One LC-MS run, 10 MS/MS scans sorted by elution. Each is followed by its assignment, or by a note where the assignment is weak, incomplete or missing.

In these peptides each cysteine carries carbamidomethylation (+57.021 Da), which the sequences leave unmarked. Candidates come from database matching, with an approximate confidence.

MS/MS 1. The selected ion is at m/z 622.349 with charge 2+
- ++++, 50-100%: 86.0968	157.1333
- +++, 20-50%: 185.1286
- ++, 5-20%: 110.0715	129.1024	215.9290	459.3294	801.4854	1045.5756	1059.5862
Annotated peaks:
- y(4), 459.3294
- y(7), 801.4854
- y(9), 1059.5862
- b(2), 185.1286
- y(1)-H2O, 129.1024
- a(2), 157.1333
- immonium L/I, 86.0968
Peptide candidates:
1. ALEENVELKAK: very likely

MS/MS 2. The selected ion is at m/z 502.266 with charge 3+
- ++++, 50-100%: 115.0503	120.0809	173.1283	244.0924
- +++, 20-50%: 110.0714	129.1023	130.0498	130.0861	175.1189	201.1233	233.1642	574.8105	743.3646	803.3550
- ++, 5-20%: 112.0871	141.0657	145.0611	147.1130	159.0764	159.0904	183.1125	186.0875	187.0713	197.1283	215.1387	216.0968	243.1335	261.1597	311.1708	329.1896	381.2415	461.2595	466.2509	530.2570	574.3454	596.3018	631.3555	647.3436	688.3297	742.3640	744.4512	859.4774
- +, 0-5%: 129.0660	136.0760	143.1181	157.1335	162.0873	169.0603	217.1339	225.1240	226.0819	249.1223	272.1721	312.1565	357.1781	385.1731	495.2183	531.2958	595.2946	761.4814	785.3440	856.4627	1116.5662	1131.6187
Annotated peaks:
- y(1), 175.1189
- y(6), 761.4814
- y(6)^2+, 381.2415
- y(9)^2+, 531.2958
- y(10)^2+, 574.8105
- y(11)^2+, 631.3555
- b(2), 115.0503
- b(3), 244.0924
- b(4), 357.1781
- y(3)-NH3, 461.2595
- y(4)-NH3, 574.3454
- y(6)-NH3, 744.4512
- y(7)-NH3, 859.4774
- b(3)-H2O, 226.0819
- a(3), 216.0968
- SG internal, 145.0611
- GE-CO internal, 159.0764
- GE-H2O internal, 169.0603
- LS-CO internal, 173.1283
- LS-H2O internal, 183.1125
- GQ internal, 186.0875
- GE internal, 187.0713
- LS internal, 201.1233
- EL-CO internal, 215.1387
- EL-H2O internal, 225.1240
- LF-CO internal, 233.1642
- EL internal, 243.1335
- LF internal, 261.1597
- immonium R-NH3, 112.0871
- immonium F, 120.0809
Peptide candidates:
1. GGELSGQDGLLFRR: very likely

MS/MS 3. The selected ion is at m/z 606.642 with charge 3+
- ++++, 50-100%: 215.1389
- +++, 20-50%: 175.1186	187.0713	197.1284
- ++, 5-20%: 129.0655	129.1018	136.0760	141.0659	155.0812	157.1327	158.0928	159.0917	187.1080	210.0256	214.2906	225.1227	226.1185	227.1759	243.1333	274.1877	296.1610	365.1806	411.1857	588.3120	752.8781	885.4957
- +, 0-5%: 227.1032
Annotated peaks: -
Peptide candidates: no confident match

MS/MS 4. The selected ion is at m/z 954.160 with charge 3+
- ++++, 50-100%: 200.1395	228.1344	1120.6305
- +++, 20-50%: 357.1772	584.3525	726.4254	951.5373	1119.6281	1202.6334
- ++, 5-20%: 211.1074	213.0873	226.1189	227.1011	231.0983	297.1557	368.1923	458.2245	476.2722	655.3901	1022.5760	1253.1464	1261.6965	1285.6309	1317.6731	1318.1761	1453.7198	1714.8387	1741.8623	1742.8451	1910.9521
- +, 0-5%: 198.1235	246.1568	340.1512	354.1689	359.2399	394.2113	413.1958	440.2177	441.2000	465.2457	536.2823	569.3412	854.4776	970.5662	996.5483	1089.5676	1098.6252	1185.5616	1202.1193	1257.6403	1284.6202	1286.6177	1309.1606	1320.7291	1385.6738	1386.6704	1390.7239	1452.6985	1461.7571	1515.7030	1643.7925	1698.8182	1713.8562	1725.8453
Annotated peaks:
- y(2), 246.1568
- y(3), 359.2399
- y(6), 584.3525
- y(7), 655.3901
- y(8), 726.4254
- y(9), 854.4776
- y(10), 951.5373
- y(10)^2+, 476.2722
- y(11), 1022.5760
- y(12), 1119.6281
- y(23)^2+, 1202.1193
- b(2), 228.1344
- b(3), 357.1772
- b(4), 458.2245
- b(2)-NH3, 211.1074
- b(3)-NH3, 340.1512
- b(4)-H2O, 440.2177
- b(4)-NH3, 441.2000
- a(2), 200.1395
- PQ-CO internal, 198.1235
- ET-H2O internal, 213.0873
- PQ internal, 226.1189
- PE internal, 227.1011
- ET internal, 231.0983
- APQ internal, 297.1557
- APQA internal, 368.1923
- PAPQ internal, 394.2113
- PAPQA internal, 465.2457
- PAPQAA internal, 536.2823
- y(12) 13C, 1120.6305
Peptide candidates:
1. NIETPEWGTVREETVPAPQAAPAGLAR: very likely

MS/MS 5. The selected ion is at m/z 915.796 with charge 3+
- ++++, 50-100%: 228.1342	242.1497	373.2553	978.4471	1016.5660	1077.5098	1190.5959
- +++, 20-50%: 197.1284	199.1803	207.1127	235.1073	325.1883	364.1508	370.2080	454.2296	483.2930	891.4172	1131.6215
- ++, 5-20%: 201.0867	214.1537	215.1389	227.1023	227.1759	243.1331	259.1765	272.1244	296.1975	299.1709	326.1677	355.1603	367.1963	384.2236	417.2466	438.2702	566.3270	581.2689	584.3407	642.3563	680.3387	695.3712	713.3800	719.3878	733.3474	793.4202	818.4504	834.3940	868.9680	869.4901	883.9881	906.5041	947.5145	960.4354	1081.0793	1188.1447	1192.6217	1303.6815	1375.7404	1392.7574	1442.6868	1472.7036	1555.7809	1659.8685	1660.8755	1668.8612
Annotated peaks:
- y(3), 417.2466
- y(6), 733.3474
- y(7), 834.3940
- y(8), 891.4172
- y(9), 978.4471
- y(11), 1190.5959
- y(12), 1303.6815
- b(2), 235.1073
- b(3), 364.1508
- b(10), 1077.5098
- b(13), 1442.6868
- b(14), 1555.7809
- b(15), 1668.8612
- y(9)-H2O, 960.4354
- a(2), 207.1127
- AEA internal, 272.1244
Peptide candidates:
1. YAEANTIVTNHDLIIVSGTNSDIER: very likely
Probably mixed in: AAVQLTEPVVTATAPIPSEARPGDVVR (3+), giving b(3) 242.1497, b(4) 370.2080, y(3) 373.2553, b(5) 483.2930, b(6) 584.3407, y(6) 642.3563, b(7) 713.3800, y(8) 869.4901, y(13) 1392.7574

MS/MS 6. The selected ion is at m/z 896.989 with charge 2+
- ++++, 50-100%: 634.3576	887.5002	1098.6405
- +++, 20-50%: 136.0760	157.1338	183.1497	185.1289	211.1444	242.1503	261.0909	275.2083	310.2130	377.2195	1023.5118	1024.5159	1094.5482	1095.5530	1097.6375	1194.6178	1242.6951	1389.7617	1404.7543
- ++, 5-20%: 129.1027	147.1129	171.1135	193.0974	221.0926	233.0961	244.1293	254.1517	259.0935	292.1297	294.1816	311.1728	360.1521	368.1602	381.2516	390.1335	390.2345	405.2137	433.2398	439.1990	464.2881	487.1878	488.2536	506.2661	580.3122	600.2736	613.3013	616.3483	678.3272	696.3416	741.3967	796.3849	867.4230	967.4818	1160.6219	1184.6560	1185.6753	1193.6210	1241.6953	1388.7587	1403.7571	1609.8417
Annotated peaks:
- y(1), 147.1129
- y(2), 275.2083
- y(3), 390.2345
- y(5), 634.3576
- y(8), 887.5002
- y(10), 1097.6375
- y(12), 1241.6953
- y(13), 1388.7587
- b(2), 185.1289
- b(3), 242.1503
- b(4), 405.2137
- b(7), 696.3416
- y(1)-H2O, 129.1027
- y(5)-H2O, 616.3483
- b(7)-H2O, 678.3272
- a(2), 157.1338
- a(4), 377.2195
- PGV internal, 254.1517
- FGS internal, 292.1297
- GYF internal, 368.1602
- PLPGV internal, 464.2881
- PFDK internal, 488.2536
- PGVPFD internal, 613.3013
- immonium Y, 136.0760
Peptide candidates:
1. AIGYFGSPLPGVPFDKK: near certain

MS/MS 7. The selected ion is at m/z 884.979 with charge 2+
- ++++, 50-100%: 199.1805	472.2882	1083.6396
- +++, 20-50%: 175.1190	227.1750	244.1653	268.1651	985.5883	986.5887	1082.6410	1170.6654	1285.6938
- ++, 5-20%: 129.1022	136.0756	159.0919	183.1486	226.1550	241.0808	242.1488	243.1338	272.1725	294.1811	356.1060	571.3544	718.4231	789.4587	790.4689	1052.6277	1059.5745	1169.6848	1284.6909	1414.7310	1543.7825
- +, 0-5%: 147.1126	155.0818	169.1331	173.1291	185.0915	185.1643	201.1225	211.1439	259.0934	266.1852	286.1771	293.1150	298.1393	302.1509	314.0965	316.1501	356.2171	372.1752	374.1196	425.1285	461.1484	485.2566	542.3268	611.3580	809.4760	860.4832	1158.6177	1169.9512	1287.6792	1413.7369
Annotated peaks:
- y(1), 175.1190
- y(4), 472.2882
- y(5), 571.3544
- y(6), 718.4231
- y(7), 789.4587
- y(9), 985.5883
- y(10), 1082.6410
- y(12), 1284.6909
- y(13), 1413.7369
- b(2), 227.1750
- b(3), 356.2171
- b(4), 485.2566
- a(2), 199.1805
- PVA internal, 268.1651
- PPV internal, 294.1811
- EED-H2O internal, 356.1060
- LEE internal, 372.1752
- EED internal, 374.1196
- EEDS internal, 461.1484
- PPVAFV internal, 611.3580
Peptide candidates:
1. LLEEDSPPVAFVPTVR: near certain

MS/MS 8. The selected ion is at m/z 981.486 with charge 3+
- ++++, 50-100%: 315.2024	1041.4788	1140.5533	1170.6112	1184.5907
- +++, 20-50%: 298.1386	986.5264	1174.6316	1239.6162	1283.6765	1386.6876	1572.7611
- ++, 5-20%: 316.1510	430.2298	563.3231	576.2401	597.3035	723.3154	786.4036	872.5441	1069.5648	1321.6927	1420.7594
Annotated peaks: -
Peptide candidates: unassigned

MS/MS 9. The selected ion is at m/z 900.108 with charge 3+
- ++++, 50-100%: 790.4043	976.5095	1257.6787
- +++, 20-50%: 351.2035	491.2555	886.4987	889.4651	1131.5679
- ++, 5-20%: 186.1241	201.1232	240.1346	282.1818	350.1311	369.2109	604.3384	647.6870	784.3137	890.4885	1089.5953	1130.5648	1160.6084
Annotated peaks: -
Peptide candidates: none found
Some peaks fit a peptide that may have been co-isolated: SDFADTFTQVDAAAPALSVGELSTQR (3+), giving y(4) 491.2555, y(5) 604.3384, b(7) 784.3137, y(7) 790.4043, y(9) 976.5095, y(10) 1089.5953, y(12) 1257.6787

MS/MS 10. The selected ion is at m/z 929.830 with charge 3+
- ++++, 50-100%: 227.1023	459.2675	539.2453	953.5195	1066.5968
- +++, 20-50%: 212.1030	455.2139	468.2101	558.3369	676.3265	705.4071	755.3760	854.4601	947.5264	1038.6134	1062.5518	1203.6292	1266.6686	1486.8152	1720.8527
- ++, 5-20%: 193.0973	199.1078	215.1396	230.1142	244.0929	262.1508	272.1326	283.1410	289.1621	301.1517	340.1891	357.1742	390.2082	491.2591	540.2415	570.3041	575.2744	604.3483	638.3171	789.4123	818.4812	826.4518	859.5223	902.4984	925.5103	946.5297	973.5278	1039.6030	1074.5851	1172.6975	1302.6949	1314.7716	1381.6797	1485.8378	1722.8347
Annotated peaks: -
Peptide candidates: no confident match
Some peaks fit a peptide that may have been co-isolated: QIDQAVEQGATLLTGGTR (2+), giving b(3) 357.1742, y(4) 390.2082, y(5) 491.2591, y(10) 946.5297, y(11) 1074.5851, y(12) 1203.6292, y(13) 1302.6949

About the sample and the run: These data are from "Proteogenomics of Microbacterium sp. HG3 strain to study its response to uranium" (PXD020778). The sample comes from Microbacterium sp. The study examines the proteome of Microbacterium sp. HG3 exposed to 10 µM uranyl nitrate compared with unexposed control cultures. Samples were taken 30 min, 4 h and 24 h after exposure, and spectra were searched against a protein database derived from the strain's complete genome. Recorded for this sample: strain: HG3. Peptides were generated by digestion with trypsin. Instrument of acquisition: Q Exactive HF.